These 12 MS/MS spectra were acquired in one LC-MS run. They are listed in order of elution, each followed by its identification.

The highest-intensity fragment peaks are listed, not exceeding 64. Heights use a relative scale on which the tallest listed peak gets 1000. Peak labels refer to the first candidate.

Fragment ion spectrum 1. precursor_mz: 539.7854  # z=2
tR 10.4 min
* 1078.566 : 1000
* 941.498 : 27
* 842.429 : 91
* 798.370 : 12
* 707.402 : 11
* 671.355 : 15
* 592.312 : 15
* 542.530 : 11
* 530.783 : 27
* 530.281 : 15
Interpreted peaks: [(592.31, "y6+"), (842.43, "y8+ +YS"), (941.50, "y9+ +V"), (671.36, "b6+"), (530.78, "precursor-H2O++"), (1078.57, "precursor+")]
Candidate sequences: {"HVYSAISSSK": "good"}
Formula: C47H75N13O16
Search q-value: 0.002
Order not shown by the fragments: Y3-S4, A5-I6, S7-K10

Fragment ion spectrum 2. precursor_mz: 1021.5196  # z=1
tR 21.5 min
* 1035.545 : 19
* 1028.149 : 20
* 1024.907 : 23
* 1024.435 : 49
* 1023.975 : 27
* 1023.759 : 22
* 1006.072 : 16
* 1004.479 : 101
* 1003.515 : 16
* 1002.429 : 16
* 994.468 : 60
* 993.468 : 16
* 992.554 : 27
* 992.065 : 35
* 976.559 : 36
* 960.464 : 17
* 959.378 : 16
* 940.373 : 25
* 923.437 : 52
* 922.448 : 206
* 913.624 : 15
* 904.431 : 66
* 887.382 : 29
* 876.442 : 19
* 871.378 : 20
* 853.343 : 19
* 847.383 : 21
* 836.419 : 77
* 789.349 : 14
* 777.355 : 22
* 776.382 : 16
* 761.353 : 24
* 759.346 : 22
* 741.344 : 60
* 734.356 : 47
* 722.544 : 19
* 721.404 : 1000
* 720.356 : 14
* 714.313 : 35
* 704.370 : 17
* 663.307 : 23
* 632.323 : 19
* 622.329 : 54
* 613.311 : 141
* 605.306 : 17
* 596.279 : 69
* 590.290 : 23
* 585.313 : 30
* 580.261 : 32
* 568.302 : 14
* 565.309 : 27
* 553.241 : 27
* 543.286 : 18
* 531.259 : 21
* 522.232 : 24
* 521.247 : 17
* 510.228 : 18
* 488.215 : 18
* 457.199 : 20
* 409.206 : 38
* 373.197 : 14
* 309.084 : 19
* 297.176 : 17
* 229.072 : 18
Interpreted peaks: [(409.21, "y3+ +YQV"), (565.31, "y4+ +R"), (622.33, "y5+ +G"), (721.40, "y6+ +V"), (836.42, "y7+ +D"), (457.20, "b5+"), (613.31, "b6+ +R"), (776.38, "b7+ +Y"), (904.43, "b8+ +Q"), (605.31, "y5-NH3+"), (704.37, "y6-NH3+"), (596.28, "b6-NH3+"), (759.35, "b7-NH3+"), (887.38, "b8-NH3+"), (585.31, "a6+"), (876.44, "a8+"), (1003.52, "precursor-H2O+"), (1004.48, "precursor-NH3+")]
Candidate sequences: {"GQDVGRYQV": "firm"}
Formula: C43H68N14O15
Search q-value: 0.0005
Order not shown by the fragments: G1-Q2

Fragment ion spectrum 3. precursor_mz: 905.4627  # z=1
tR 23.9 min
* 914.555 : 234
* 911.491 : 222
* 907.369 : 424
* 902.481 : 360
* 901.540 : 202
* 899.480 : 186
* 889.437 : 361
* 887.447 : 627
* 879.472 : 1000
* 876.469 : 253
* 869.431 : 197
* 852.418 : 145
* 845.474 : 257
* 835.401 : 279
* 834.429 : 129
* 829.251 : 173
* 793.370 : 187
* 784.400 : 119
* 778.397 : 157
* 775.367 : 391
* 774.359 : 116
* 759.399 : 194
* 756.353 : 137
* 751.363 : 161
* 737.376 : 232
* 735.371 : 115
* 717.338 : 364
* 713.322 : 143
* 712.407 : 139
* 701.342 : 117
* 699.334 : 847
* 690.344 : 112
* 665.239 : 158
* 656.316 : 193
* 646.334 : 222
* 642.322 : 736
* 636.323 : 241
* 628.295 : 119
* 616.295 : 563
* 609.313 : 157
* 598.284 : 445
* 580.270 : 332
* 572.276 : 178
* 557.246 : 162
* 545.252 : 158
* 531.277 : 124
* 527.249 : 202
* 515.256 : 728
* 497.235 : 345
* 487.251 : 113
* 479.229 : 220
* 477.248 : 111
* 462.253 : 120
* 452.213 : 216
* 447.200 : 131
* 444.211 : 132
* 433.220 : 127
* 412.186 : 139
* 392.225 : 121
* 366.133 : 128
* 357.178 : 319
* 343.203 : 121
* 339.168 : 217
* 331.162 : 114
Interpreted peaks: [(462.25, "y5+"), (636.32, "y7+ +SS"), (737.38, "y8+ +T"), (834.43, "y9+ +P"), (357.18, "b4+"), (444.21, "b5+ +S"), (515.26, "b6+ +A"), (616.30, "b7+ +T"), (717.34, "b8+ +T"), (774.36, "b9+ +G"), (531.28, "y6-H2O+"), (497.24, "b6-H2O+"), (598.28, "b7-H2O+"), (699.33, "b8-H2O+"), (756.35, "b9-H2O+"), (487.25, "a6+"), (887.45, "precursor-H2O+"), (331.16, "int(ATTG)"), (545.25, "int(PTSSAT)")]
Candidate sequences: {"APTSSATTGL": "firm"}
Formula: C37H64N10O16
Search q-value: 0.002
Order not shown by the fragments: none

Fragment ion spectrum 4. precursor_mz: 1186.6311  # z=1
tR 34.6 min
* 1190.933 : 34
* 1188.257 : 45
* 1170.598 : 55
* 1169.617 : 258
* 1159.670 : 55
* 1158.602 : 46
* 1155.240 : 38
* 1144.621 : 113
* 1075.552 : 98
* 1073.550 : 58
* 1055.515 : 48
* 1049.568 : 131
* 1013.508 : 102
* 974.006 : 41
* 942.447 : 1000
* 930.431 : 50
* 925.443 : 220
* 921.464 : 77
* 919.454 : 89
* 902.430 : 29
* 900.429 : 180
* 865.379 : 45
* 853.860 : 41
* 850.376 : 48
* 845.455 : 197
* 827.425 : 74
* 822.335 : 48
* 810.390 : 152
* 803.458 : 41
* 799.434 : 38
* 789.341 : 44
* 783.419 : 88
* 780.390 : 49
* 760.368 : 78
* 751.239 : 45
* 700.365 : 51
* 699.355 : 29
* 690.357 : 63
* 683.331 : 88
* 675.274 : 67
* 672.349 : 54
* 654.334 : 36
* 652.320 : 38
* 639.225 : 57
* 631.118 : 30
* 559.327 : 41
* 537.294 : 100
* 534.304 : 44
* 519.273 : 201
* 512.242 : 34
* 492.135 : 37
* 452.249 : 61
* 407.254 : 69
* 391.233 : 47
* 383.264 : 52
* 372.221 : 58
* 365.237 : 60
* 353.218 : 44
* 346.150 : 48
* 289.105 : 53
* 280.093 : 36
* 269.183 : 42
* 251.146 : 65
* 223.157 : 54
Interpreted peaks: [(780.39, "y6+"), (1049.57, "y8+ +LR"), (251.15, "b2+ +HL"), (407.25, "b3+ +R"), (699.36, "b5+ +EY"), (827.43, "b6+ +Q"), (942.45, "b7+ +D"), (1055.52, "b8+ +L"), (919.45, "y7-NH3+"), (519.27, "b4-NH3+"), (810.39, "b6-NH3+"), (925.44, "b7-NH3+"), (223.16, "a2+"), (799.43, "a6+"), (1169.62, "precursor-NH3+")]
Candidate sequences: {"HLREYQDLL": "firm"}
Formula: C53H83N15O16
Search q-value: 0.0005
Order not shown by the fragments: E4-Y5

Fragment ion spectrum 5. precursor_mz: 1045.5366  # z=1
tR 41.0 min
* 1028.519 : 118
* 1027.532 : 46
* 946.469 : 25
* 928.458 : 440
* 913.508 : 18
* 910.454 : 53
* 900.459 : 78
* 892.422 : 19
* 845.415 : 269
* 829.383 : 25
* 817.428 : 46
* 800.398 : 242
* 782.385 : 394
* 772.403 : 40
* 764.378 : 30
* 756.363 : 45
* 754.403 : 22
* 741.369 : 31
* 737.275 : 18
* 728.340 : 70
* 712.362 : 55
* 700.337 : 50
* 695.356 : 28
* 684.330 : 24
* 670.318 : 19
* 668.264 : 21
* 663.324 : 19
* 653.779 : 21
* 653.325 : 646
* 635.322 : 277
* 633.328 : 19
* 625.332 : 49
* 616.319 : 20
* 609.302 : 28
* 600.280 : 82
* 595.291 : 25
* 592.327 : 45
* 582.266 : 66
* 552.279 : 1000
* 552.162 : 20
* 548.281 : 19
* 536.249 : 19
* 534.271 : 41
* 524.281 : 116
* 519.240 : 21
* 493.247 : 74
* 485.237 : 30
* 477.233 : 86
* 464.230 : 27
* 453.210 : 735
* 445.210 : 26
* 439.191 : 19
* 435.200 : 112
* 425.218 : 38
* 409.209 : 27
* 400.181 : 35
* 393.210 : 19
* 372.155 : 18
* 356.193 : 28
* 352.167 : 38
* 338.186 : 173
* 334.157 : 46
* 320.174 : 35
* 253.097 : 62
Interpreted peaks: [(393.21, "y3+ +FQV"), (845.42, "y7+"), (338.19, "b3+ +SIH"), (453.21, "b4+ +D"), (552.28, "b5+ +V"), (653.33, "b6+ +T"), (800.40, "b7+ +F"), (928.46, "b8+ +Q"), (477.23, "y4-NH3+"), (435.20, "b4-H2O+"), (534.27, "b5-H2O+"), (635.32, "b6-H2O+"), (782.39, "b7-H2O+"), (910.45, "b8-H2O+"), (425.22, "a4+"), (524.28, "a5+"), (625.33, "a6+"), (772.40, "a7+"), (900.46, "a8+"), (1027.53, "precursor-H2O+"), (1028.52, "precursor-NH3+"), (253.10, "int(HD)"), (352.17, "int(HDV)")]
Candidate sequences: {"SIHDVTFQV": "firm"}
Formula: C47H72N12O15
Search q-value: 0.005
Order not shown by the fragments: S1-I2

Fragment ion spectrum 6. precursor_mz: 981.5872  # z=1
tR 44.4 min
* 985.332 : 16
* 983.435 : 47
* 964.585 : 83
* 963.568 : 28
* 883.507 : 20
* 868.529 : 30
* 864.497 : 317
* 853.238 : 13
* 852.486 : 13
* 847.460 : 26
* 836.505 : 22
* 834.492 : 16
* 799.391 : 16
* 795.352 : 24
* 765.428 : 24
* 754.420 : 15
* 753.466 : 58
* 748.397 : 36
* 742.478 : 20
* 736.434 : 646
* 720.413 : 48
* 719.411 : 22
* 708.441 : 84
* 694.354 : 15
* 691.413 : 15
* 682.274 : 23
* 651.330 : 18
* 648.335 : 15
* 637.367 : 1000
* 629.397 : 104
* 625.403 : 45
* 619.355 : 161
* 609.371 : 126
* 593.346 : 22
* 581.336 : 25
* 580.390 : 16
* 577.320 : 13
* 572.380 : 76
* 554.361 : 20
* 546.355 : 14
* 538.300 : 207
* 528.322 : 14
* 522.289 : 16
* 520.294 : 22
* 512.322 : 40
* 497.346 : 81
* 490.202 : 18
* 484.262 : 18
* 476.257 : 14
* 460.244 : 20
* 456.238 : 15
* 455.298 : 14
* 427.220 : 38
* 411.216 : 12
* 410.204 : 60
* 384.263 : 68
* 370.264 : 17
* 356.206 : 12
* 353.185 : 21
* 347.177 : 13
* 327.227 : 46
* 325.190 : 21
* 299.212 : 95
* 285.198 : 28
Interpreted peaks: [(572.38, "y5+"), (629.40, "y6+ +G"), (742.48, "y7+ +I"), (353.19, "b3+ +(pyro)-QQI"), (410.20, "b4+ +G"), (538.30, "b5+ +K"), (637.37, "b6+ +V"), (736.43, "b7+ +V"), (864.50, "b8+ +Q"), (520.29, "b5-H2O+"), (619.36, "b6-H2O+"), (719.41, "b7-NH3+"), (847.46, "b8-NH3+"), (325.19, "a3+"), (609.37, "a6+"), (708.44, "a7+"), (836.51, "a8+"), (963.57, "precursor-H2O+"), (299.21, "int(IGK)"), (384.26, "int(GKVV)"), (455.30, "int(KVVQ)")]
Candidate sequences: {"(pyro)-QQIGKVVQV": "firm"}
Formula: C44H76N12O13
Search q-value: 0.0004
Order not shown by the fragments: Q1-Q2

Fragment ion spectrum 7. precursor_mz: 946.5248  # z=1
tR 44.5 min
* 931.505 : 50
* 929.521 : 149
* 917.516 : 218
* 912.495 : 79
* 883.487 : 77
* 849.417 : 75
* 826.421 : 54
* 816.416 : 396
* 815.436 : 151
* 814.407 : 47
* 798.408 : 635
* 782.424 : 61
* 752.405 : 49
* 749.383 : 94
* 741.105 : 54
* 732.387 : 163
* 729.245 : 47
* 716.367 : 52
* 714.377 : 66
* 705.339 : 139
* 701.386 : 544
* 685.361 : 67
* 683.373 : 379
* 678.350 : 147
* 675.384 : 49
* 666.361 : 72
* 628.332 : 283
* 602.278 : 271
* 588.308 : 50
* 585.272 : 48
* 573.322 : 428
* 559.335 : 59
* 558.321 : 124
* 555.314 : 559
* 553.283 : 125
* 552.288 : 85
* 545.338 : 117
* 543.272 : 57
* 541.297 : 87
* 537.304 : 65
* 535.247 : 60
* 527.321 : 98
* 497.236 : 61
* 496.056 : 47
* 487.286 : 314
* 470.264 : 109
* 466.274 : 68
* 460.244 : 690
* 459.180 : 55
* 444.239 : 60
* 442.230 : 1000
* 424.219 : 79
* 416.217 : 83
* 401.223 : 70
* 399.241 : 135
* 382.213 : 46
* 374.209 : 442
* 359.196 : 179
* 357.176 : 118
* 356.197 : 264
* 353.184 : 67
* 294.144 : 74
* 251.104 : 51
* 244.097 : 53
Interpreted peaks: [(374.21, "y3+ +QNI"), (487.29, "y4+ +I"), (558.32, "y5+ +A"), (732.39, "y7+ +SS"), (460.24, "b5+"), (573.32, "b6+ +I"), (701.39, "b7+ +Q"), (815.44, "b8+ +N"), (356.20, "y3-H2O+"), (470.26, "y4-NH3+"), (541.30, "y5-NH3+"), (628.33, "y6-NH3+"), (714.38, "y7-H2O+"), (442.23, "b5-H2O+"), (555.31, "b6-H2O+"), (683.37, "b7-H2O+"), (798.41, "b8-NH3+"), (545.34, "a6+"), (929.52, "precursor-NH3+"), (359.20, "int(ISSA)")]
Candidate sequences: {"TISSAIQNI": "firm"}
Formula: C40H71N11O15
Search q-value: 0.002
Order not shown by the fragments: T1-I2

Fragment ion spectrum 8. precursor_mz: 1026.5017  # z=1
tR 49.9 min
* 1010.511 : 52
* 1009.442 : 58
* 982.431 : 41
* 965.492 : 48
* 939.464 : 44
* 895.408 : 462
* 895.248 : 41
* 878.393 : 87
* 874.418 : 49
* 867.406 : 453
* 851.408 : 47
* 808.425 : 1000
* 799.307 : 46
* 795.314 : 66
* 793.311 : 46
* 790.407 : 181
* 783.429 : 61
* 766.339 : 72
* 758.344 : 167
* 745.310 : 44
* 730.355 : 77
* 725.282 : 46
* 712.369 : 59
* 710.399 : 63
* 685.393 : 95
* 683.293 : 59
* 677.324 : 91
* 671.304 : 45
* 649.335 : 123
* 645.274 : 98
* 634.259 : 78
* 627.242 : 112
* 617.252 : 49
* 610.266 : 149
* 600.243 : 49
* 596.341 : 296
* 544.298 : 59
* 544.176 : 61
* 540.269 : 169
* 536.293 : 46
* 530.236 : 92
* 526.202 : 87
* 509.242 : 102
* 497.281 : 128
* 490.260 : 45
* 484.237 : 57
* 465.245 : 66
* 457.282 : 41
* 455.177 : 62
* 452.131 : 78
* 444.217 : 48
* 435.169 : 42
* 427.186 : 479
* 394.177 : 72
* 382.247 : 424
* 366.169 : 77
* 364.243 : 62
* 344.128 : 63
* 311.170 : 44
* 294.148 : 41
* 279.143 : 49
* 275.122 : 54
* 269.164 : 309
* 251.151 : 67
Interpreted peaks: [(269.16, "y2+ +HL"), (382.25, "y3+ +L"), (497.28, "y4+ +D"), (596.34, "y5+ +V"), (808.43, "y7+ +PD"), (939.46, "y8+ +M"), (530.24, "b5+"), (645.27, "b6+ +D"), (758.34, "b7+ +L"), (895.41, "b8+ +H"), (251.15, "y2-H2O+"), (364.24, "y3-H2O+"), (790.41, "y7-H2O+"), (627.24, "b6-H2O+"), (730.36, "a7+"), (867.41, "a8+"), (344.13, "int(MPD)"), (427.19, "int(PDVD)"), (465.25, "int(VDLH)"), (540.27, "int(PDVDL)"), (677.32, "int(PDVDLH)")]
Candidate sequences: {"SMPDVDLHL": "firm"}
Formula: C44H71N11O15S
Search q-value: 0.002
Order not shown by the fragments: P3-D4

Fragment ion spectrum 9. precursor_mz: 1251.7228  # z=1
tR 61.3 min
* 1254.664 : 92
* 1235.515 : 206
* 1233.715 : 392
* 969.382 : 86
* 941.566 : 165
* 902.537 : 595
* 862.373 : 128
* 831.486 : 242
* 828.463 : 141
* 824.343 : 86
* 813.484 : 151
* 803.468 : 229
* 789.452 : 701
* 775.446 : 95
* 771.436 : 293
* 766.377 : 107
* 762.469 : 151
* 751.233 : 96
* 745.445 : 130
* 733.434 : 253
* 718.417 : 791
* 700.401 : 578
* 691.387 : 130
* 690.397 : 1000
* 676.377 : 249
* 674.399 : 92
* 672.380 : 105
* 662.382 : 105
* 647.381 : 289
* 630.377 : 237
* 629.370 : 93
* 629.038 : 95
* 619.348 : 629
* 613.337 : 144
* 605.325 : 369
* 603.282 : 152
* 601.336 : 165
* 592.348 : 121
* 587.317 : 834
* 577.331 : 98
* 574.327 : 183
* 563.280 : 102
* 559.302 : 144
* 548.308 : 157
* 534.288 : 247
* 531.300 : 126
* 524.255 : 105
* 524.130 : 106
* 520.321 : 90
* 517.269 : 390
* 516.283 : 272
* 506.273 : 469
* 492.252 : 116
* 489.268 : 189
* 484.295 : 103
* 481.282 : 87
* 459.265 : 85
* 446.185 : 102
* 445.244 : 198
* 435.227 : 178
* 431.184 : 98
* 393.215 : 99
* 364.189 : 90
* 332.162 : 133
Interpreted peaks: [(364.19, "y3+ +ITM"), (647.38, "y6+ +LLG"), (534.29, "b5+"), (605.33, "b6+ +A"), (718.42, "b7+ +L"), (831.49, "b8+ +L"), (629.37, "y6-H2O+"), (587.32, "b6-H2O+"), (700.40, "b7-H2O+"), (813.48, "b8-H2O+"), (577.33, "a6+"), (1233.72, "precursor-H2O+")]
Candidate sequences: {"YASVIALLGITM": "good", "GYSLIIVIRSM": "speculative"}
Formula: C58H98N12O16S
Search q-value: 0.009
Order not shown by the fragments: Y1-I5, I10-M12

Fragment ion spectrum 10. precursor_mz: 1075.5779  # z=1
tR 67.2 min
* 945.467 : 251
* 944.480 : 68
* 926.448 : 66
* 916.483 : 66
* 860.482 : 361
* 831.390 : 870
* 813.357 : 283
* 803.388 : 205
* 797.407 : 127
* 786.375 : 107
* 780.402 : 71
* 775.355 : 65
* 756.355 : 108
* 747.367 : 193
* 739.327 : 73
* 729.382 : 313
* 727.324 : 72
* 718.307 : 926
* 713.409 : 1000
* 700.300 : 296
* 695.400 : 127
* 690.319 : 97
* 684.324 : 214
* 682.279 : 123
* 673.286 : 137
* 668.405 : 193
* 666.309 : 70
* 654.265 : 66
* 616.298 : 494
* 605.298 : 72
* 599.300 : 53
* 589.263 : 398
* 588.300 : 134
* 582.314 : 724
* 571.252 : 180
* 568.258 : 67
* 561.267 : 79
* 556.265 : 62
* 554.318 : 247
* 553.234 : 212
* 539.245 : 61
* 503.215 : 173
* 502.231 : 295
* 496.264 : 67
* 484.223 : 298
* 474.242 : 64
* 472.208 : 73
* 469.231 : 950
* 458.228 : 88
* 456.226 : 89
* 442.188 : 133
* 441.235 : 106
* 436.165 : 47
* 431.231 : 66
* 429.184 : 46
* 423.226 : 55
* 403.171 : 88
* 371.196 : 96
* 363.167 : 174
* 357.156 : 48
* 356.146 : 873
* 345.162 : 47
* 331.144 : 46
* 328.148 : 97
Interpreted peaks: [(713.41, "y6+"), (860.48, "y7+ +F"), (363.17, "b3+ +SQF"), (589.26, "b5+ +PE"), (718.31, "b6+ +E"), (831.39, "b7+ +I"), (944.48, "b8+ +L"), (695.40, "y6-H2O+"), (571.25, "b5-H2O+"), (700.30, "b6-H2O+"), (561.27, "a5+"), (690.32, "a6+"), (803.39, "a7+"), (916.48, "a8+"), (356.15, "int(PEE)"), (469.23, "int(PEEI)"), (502.23, "int(QFPE)"), (503.22, "int(FPEE)"), (582.31, "int(PEEIL)"), (357.16, "int(PEE) iso1")]
Candidate sequences: {"SQFPEEILL": "firm"}
Formula: C50H78N10O16
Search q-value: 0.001
Order not shown by the fragments: S1-Q2, P4-E5

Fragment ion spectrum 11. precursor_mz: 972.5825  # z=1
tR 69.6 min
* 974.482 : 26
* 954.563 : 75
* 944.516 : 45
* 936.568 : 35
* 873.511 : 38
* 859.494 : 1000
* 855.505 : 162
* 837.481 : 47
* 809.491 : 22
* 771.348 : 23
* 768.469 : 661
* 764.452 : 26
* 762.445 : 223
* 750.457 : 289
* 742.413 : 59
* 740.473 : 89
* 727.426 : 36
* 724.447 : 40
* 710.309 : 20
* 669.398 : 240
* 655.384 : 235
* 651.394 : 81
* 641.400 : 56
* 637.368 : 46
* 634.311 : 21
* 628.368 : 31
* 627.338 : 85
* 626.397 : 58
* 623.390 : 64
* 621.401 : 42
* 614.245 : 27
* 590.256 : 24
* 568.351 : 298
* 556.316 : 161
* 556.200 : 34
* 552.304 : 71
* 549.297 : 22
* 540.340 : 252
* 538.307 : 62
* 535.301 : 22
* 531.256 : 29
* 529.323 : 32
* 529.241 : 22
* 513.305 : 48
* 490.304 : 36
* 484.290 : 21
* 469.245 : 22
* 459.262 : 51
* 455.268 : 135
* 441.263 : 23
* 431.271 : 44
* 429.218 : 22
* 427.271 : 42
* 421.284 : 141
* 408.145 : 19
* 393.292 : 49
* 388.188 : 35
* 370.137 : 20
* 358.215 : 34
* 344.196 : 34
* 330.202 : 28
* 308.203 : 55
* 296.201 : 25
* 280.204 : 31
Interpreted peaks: [(552.30, "y5+"), (762.45, "y7+ +PL"), (859.49, "y8+ +P"), (308.20, "b3+ +IPP"), (421.28, "b4+ +L"), (568.35, "b5+ +F"), (669.40, "b6+ +T"), (768.47, "b7+ +V"), (855.51, "b8+ +S"), (651.39, "b6-H2O+"), (750.46, "b7-H2O+"), (837.48, "b8-H2O+"), (280.20, "a3+"), (393.29, "a4+"), (641.40, "a6+"), (740.47, "a7+"), (954.56, "precursor-H2O+"), (358.22, "int(PLF)"), (455.27, "int(PPLF)"), (459.26, "int(PLFT)"), (556.32, "int(PPLFT)"), (655.38, "int(PPLFTV)")]
Candidate sequences: {"IPPLFTVSV": "firm"}
Formula: C48H77N9O12
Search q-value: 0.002
Order not shown by the fragments: none

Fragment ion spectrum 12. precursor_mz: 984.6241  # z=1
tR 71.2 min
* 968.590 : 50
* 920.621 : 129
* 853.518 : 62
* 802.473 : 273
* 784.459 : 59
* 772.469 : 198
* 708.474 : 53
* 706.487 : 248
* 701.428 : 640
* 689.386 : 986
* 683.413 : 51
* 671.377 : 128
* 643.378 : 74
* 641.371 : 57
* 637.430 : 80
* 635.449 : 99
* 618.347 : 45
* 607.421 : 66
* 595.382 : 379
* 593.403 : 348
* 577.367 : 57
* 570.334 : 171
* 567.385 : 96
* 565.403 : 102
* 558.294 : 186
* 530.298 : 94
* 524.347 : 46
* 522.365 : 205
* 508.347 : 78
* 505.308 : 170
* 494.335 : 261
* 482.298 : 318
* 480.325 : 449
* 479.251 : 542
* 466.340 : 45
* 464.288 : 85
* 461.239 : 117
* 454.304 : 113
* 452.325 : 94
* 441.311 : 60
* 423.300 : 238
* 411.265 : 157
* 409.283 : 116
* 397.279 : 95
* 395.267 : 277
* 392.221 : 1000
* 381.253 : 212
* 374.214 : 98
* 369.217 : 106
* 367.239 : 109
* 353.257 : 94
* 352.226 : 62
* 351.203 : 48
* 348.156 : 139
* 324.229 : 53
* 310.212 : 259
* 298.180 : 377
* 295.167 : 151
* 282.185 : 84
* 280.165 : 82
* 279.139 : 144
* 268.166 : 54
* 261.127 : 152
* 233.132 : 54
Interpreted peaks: [(279.14, "y2+ +M(ox)L"), (392.22, "y3+ +L"), (505.31, "y4+ +I"), (701.43, "y6+ +PV"), (772.47, "y7+ +A"), (381.25, "b4+"), (480.33, "b5+ +V"), (593.40, "b6+ +I"), (706.49, "b7+ +L"), (853.52, "b8+ +M(ox)"), (261.13, "y2-H2O+"), (374.21, "y3-H2O+"), (441.31, "y4-CH4SO+"), (637.43, "y6-CH4SO+"), (708.47, "y7-CH4SO+"), (353.26, "a4+"), (452.33, "a5+"), (565.40, "a6+"), (920.62, "precursor-CH4SO+"), (268.17, "int(APV)"), (282.19, "int(LAP)"), (310.21, "int(PVI)"), (423.30, "int(PVIL)"), (570.33, "int(PVILM(ox))")]
Candidate sequences: {"VLAPVILM(ox)L": "firm"}
Formula: C47H85N9O11S
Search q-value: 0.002
Order not shown by the fragments: V1-L2

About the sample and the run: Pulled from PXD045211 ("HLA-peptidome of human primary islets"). The material is from Homo sapiens. No protease was used to prepare these peptides. Spectrometer: timsTOF SCP.